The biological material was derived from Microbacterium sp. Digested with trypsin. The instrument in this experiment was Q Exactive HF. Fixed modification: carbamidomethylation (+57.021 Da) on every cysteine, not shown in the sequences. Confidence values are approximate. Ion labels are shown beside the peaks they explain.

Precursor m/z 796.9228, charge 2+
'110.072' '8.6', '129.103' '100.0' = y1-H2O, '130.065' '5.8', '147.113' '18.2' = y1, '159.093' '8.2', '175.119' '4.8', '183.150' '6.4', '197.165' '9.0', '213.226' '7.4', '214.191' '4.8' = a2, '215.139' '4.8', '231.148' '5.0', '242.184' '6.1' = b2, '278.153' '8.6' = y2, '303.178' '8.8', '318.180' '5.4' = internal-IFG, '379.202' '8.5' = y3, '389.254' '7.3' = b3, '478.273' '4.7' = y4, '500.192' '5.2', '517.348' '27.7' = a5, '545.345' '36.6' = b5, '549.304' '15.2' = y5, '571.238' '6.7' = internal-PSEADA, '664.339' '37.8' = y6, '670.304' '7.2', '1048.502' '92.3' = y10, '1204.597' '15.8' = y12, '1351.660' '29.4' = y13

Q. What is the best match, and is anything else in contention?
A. {"KIFGVPSEADAVTMK": "confident"}

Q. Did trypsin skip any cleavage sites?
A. 1 missed, following K1.

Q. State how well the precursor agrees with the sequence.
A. From the calculated m/z, 796.9213, an error of +1.9 ppm follows.